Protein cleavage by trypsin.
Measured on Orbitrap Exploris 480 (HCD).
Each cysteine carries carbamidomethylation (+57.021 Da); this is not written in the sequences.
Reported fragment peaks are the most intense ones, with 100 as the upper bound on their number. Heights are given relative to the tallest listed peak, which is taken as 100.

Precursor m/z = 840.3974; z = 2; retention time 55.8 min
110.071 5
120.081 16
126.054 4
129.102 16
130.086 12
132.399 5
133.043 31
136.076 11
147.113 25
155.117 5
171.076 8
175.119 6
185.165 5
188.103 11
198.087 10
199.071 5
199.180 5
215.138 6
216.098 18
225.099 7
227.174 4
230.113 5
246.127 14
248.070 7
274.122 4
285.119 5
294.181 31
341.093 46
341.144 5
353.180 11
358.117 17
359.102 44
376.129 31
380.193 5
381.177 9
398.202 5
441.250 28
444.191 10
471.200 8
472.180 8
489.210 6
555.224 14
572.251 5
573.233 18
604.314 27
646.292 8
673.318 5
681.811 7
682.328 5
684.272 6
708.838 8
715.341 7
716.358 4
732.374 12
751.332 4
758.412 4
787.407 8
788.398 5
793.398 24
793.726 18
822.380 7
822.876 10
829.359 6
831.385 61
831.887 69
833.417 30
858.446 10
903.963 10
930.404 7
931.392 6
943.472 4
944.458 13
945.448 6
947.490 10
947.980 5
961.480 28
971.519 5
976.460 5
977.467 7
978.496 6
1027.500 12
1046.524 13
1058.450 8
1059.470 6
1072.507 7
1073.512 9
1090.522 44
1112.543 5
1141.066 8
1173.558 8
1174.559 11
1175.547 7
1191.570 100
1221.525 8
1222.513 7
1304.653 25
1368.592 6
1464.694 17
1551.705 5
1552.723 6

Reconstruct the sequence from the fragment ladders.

For the precursor at m/z 840.3974 in charge state 2+, the neutral mass is 1678.780 Da.

Start at 19.018 (water plus a proton) and follow the y series from the C-terminus:
y1 147.113: +128.095 = K
y2 294.181: +147.068 = F
y3 441.250: +147.069 = F
y4 604.314: +163.064 = Y
y5 732.374: +128.060 = Q
y6 833.417: +101.043 = T
y7 961.480: +128.063 = Q
y8 1090.522: +129.042 = E
y9 1191.570: +101.048 = T
y10 1304.653: +113.083 = L/I
y11 1464.694: +160.041 = C(+57.02)
Step from the last y ion to MH+: 215.09 = a gap consistent with N + T, or Q + S

b-ion ladder, read starting at the N-terminus, from a single proton (1.007):
b2 216.098: +215.091 = a gap consistent with N + T, or Q + S
b3 376.129: +160.031 = C(+57.02)
b4 489.210: +113.081 = L/I

What the steps support is [215.091 Da]CLTEQTQYFFK; they leave the rest open. L = Leu or Ile.

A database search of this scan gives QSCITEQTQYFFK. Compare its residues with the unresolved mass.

215.091 = QS (calculated 215.091)
The peptide's calculated mass is 1678.766 Da.

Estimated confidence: 0.90
Peak labels: {"F immonium": 120.081, "y1-H2O+": 129.102, "y1-NH3+": 130.086, "C(cam) immonium": 133.043, "Y immonium": 136.076, "y1+": 147.113, "a2+": 188.103, "b2-H2O+": 198.087, "b2-NH3+": 199.071, "int IT": 215.138, "b2+": 216.098, "int QT": 230.113, "int CI-CO": 246.127, "int SC": 248.070, "int CI": 274.122, "y2+": 294.181, "b3-H2O+": 358.117, "b3-NH3+": 359.102, "b3+": 376.129, "y3+": 441.250, "b4-H2O+": 471.200, "b4+": 489.210, "b5-H2O+": 572.251, "b5-NH3+": 573.233, "y4+": 604.314, "y5-NH3+": 715.341, "y5+": 732.374, "b7-H2O+": 829.359, "p-H2O++": 831.385, "p-H2O++ iso1": 831.887, "y6+": 833.417, "b8-H2O+": 930.404, "b8-NH3+": 931.392, "y7-H2O+": 943.472, "y7-NH3+": 944.458, "y7+": 961.480, "b9-H2O+": 1058.450, "y8-H2O+": 1072.507, "y8-H2O+ iso1": 1073.512, "y8+": 1090.522, "y9-H2O+": 1173.558, "y9-H2O+ iso1": 1174.559, "y9+": 1191.570, "b10-H2O+": 1221.525, "b10-NH3+": 1222.513, "y10+": 1304.653, "b11-H2O+": 1368.592, "y11+": 1464.694, "y12+": 1551.705}